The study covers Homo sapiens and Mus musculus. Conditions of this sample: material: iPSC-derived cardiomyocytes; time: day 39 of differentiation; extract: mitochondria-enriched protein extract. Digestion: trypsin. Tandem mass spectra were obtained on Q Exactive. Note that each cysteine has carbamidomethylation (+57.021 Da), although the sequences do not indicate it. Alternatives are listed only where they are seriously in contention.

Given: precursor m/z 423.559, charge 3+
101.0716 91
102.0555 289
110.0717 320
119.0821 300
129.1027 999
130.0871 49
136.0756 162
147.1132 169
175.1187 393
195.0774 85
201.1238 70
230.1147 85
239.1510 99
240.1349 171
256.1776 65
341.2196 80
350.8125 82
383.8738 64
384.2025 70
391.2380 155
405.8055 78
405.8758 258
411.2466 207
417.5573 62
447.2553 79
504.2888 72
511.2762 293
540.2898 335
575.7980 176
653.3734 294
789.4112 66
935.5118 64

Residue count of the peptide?
It has 10 residues.

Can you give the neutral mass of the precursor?
Multiplying (m/z − 1.00728) by 3 gives a neutral mass of 1267.655 Da.

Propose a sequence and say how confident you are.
{"TQEEKLEHVR": "very strong"}

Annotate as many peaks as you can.
ion	m/z
imm Q	101.0716
imm E	102.0555
imm H	110.0717
y1	175.1187
b2	230.1147
y2-H2O	256.1776
y6(2+)	391.2380
y3	411.2466
precursor-H2O(3+)	417.5573
y8-H2O(2+)	511.2762
y4	540.2898
y9-NH3(2+)	575.7980
y5	653.3734

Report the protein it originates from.
Tripartite motif-containing protein 55 (TRIM55, Q9BYV6, Homo sapiens), residues 236 to 245 (not unique: other genes encoding it, 1).